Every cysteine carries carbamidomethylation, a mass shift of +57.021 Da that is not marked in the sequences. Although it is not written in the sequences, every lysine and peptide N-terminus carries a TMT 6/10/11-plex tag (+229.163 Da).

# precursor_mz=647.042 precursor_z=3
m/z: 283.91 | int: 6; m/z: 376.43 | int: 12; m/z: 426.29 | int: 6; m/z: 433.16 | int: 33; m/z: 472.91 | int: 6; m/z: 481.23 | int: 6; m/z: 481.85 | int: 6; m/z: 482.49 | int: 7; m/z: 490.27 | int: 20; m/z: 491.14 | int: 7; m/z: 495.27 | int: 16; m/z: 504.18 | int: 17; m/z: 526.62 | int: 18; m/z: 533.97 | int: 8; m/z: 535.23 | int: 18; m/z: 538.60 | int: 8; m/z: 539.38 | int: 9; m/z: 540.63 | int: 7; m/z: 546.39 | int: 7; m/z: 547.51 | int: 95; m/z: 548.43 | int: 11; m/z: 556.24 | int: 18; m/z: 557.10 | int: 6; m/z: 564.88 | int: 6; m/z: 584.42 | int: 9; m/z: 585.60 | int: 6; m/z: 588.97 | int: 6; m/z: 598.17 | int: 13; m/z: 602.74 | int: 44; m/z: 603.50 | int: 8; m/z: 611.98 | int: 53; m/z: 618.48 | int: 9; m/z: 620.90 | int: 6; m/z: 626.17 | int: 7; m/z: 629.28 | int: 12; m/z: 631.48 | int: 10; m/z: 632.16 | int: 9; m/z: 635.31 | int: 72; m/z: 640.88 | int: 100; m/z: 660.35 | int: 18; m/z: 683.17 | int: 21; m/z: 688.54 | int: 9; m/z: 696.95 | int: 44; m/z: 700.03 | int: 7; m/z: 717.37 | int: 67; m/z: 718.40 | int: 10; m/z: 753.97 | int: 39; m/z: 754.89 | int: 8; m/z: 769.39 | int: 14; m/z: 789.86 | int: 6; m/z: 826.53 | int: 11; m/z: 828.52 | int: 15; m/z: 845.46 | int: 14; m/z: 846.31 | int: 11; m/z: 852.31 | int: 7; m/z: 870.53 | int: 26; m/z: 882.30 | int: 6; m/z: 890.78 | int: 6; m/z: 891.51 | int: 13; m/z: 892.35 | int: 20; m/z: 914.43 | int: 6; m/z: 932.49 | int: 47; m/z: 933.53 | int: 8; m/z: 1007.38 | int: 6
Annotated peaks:
y2 +GK 433.16
y4 +LN 660.35
y5 +G 717.37
y6 +Q 845.46
y7 +S 932.49
y8++ +H 535.23
y12+++ 490.27
b3 +LQL 584.42
b5 +GQ 769.39
b6 +T 870.53
b7++ +H 504.18
b9++ +SQ 611.98
b11++ +GL 696.95
b12++ +N 753.97
y7-H2O 914.43
y13-H2O++ 789.86
b7-H2O++ 495.27
b9-H2O++ 602.74
b10-H2O++ 631.48
b8++ or y3 547.51
y5 iso1 718.40
y7 iso1 933.53
Top candidate: LQLGQTHSQGLNGK, almost certain, 99%
Calculated monoisotopic mass: 1938.1053 Da
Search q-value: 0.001
Protein match: 3'-5' exoribonuclease HELZ2 (Helz2, E9QAM5)
Position in protein: 515-528
Organism: Mus musculus
Neutral mass: 1938.104 Da

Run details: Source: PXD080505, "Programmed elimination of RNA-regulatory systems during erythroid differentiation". Species listed for the study: Homo sapiens and Mus musculus. Conditions of this sample: material: sorted blood reticulocytes; method: TMT multiplexed, SPS-MS3 with FAIMS; fraction: BPRP fraction 02. Protein digestion was performed with trypsin. Fragmentation mode: CID. Fragments were measured at unit resolution, so match them within 0.5 m/z.